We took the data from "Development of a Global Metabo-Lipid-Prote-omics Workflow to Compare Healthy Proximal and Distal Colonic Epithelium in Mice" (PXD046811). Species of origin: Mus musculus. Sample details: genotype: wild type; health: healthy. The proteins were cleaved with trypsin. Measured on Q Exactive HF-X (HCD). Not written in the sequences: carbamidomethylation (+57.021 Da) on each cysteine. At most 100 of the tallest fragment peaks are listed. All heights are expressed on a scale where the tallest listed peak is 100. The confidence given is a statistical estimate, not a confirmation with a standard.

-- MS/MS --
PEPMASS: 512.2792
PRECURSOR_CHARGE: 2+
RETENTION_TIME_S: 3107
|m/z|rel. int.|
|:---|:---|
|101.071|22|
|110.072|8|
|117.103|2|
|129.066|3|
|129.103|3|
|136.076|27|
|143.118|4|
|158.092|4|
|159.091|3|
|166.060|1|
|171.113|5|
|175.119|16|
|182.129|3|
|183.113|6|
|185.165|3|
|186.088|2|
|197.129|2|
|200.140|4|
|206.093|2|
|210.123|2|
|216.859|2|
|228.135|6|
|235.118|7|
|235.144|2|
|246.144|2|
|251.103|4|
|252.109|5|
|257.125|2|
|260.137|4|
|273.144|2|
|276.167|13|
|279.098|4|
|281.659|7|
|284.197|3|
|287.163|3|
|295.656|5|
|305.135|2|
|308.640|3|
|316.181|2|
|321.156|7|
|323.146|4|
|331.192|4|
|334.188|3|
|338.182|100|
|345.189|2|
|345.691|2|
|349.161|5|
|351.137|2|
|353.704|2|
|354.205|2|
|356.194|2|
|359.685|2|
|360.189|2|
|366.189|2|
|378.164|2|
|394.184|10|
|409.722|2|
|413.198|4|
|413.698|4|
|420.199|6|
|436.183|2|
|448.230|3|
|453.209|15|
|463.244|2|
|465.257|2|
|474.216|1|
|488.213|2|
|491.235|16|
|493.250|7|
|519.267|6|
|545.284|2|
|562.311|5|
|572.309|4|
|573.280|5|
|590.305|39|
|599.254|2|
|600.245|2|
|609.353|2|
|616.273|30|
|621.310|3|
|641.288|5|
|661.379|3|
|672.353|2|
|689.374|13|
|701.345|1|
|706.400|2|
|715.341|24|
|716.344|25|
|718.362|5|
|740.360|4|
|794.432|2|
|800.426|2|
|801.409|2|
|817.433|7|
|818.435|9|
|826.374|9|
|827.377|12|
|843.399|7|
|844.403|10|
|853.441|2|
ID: VAIVSYN[Deamidated]TR
Chance of being right: 55%
Marked peaks: {"y(1)+": 175.119, "y(2)+": 276.167, "y(5)+": 641.288, "y(6)+": 740.360, "y(7)+": 853.441, "b(2)+": 171.113, "b(3)+": 284.197, "y(1)-NH3+": 158.092, "a(2)+": 143.118, "immonium Y": 136.076}